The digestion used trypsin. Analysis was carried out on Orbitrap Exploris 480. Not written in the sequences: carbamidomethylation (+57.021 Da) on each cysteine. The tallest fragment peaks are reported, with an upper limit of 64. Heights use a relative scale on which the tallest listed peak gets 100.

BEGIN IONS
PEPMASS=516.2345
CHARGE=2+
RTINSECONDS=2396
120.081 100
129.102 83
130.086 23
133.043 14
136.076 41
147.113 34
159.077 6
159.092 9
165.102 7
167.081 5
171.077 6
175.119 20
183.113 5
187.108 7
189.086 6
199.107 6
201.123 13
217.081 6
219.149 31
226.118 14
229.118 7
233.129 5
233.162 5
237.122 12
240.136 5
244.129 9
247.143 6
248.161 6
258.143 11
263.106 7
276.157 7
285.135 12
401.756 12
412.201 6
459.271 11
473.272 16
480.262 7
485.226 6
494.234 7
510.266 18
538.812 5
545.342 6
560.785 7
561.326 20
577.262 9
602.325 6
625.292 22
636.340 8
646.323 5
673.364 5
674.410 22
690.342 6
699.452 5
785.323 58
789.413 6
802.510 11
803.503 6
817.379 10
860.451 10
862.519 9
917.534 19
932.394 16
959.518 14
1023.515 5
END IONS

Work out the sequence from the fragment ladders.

With a charge of 2+, the precursor at m/z 516.2345 amounts to 1030.454 Da as a neutral molecule.

The y series goes from the C-terminus, and its starting value is water plus a proton (19.018):
y1 175.119: +156.101 = R
y? 510.266: +335.147 = a gap of unknown composition
y? 625.292: +115.026 = D
y? 785.323: +160.031 = C(+57.02)
y? 932.394: +147.071 = F
Beyond the last y ion, up to the whole peptide (MH+): 99.07 = V

These singly charged ions give only part of the sequence: VFCD[335.147 Da]R.

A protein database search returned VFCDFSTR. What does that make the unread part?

FST weighs 335.148, for the gap of 335.147.
Total: 1030.454 Da calculated, 1030.454 Da from the precursor.

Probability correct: 99%
Explained peaks: F immonium 120.081, C(cam) immonium 133.043, y1 175.119, a2 219.149, b2 247.143, y4 510.266, y5 625.292, y6 785.323, y7 932.394